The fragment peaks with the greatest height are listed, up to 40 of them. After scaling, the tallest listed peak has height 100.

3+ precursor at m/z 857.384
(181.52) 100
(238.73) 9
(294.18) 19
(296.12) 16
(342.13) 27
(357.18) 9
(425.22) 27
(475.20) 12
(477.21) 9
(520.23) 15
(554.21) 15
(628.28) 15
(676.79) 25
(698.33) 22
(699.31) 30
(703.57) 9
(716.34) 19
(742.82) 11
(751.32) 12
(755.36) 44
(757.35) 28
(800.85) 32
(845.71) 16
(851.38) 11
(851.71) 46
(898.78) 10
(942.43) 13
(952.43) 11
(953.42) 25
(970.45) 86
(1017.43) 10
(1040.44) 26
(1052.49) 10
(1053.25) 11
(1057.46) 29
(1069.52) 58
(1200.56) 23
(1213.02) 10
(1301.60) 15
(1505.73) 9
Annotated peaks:
y2+ 294.18
y3+ 425.22
y5+ 698.33
y6+ 755.36
y8+ 970.45
y9+ 1069.52
y10+ 1200.56
y11+ 1301.60
y13++ 757.35
b3+ 357.18
b6+ 716.34
b8+ 942.43
b9+ 1057.46
b13++ 751.32
b14++ 800.85
y8-H2O+ 952.43
y8-NH3+ 953.42
y8-NH3++ 477.21
y9-NH3+ 1052.49
y21-NH3++ 1213.02
b5-NH3+ 628.28
b6-NH3+ 699.31
b9-NH3+ 1040.44
b9-H2O++ 520.23
b12-H2O++ 676.79
p-H2O+++ 851.38
p-NH3+++ 851.71
int PED 342.13
int DKC(+57.02)A 475.20
int PEDPD 554.21
Peptide: QLDKC(+57.02)APEDPDTMVNTGC(+57.02)IMFK (99%)
Monoisotopic mass: 2569.1321 Da | Share of listed intensity explained: 78% | Cleavages seen: 12 of 21 | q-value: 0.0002 | Observed mass: 2569.130 Da

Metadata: Sample source (organism): Chlamydomonas reinhardtii. The study determines the structure of retrograde intraflagellar transport trains in Chlamydomonas cilia using cryo-electron tomography and in situ cross-linking mass spectrometry. Cilia from a temperature-sensitive dynein-2 mutant, shifted to the restrictive temperature to enrich retrograde trains, were cross-linked with DSSO during deciliation. Size-exclusion fractions of the digest were analysed by LC-MS in two independent preparations. The protein sample was treated with trypsin for digestion. Acquisition was done on Orbitrap Eclipse.